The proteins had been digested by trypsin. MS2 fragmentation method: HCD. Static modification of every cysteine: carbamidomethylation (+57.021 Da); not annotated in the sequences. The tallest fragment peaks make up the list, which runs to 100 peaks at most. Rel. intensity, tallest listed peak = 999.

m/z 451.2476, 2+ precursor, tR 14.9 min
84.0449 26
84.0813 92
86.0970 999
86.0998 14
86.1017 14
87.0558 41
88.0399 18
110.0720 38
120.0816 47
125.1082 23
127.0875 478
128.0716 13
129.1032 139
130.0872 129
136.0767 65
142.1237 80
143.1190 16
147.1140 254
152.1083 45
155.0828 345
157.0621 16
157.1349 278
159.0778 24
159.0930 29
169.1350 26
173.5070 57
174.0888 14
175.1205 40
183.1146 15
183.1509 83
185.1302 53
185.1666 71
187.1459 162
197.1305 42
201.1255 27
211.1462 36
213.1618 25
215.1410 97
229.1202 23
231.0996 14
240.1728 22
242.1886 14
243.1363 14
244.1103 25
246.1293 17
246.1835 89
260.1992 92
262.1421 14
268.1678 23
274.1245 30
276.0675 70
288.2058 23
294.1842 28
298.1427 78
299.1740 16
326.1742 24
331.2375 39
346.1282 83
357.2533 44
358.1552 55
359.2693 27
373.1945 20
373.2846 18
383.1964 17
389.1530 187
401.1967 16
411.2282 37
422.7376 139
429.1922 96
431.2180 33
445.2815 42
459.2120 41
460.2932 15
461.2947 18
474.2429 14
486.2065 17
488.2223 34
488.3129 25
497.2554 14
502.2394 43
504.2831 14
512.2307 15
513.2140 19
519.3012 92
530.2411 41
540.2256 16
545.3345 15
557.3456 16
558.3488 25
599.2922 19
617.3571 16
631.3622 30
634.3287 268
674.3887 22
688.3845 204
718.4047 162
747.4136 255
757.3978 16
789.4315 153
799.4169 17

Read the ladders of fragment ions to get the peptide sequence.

The uncharged mass of the precursor at m/z 451.2476 (2+) is 900.481 Da.

y ions, from the C-terminus, starting at water plus a proton (19.018):
y1 147.1140: +128.0962 = K
y2 246.1835: +99.0695 = V
y3 359.2693: +113.0858 = L/I
y4 519.3012: +160.0319 = C(+57.02)
y5 634.3287: +115.0275 = D
y6 747.4136: +113.0849 = L/I
Intact peptide (MH+) less the final y ion: 154.07 = a gap (could be G + P, in either order)

b ions, from the N-terminus, starting at a proton (1.007):
b2 155.0828: +154.0755 = a gap (could be G + P, in either order)
b3 268.1678: +113.0850 = L/I
b4 383.1964: +115.0286 = D

Reading, N- to C-terminus: [154.0755 Da]LDCLVK (unresolved stretches are given as masses). L = Leu or Ile.

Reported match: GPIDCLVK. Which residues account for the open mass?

Gap 154.0755 -> GP (154.074)
Its calculated mass is 900.474 Da, and the precursor gives 900.481.

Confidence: near certain, 99%
Peak annotations:
- 84.0813: immonium K-NH3
- 86.0970: immonium L/I
- 88.0399: immonium D
- 127.0875: a2
- 129.1032: y1-H2O
- 130.0872: y1-NH3
- 147.1140: y1
- 155.0828: b2
- 183.1509: int(PI-CO)
- 185.1666: int(LV-CO)
- 201.1255: int(ID-CO)
- 211.1462: int(PI)
- 213.1618: int(LV)
- 229.1202: int(ID)
- 240.1728: a3
- 246.1293: int(CL-CO)
- 246.1835: y2
- 268.1678: b3
- 274.1245: int(CL)
- 276.0675: int(DC)
- 326.1742: int(PID)
- 359.2693: y3
- 373.1945: int(CLV)
- 383.1964: b4
- 389.1530: int(IDC)
- 422.7376: y7++
- 486.2065: int(PIDC)
- 488.2223: int(DCLV)
- 502.2394: int(IDCL)
- 519.3012: y4
- 599.2922: int(PIDCL)
- 634.3287: y5
- 747.4136: y6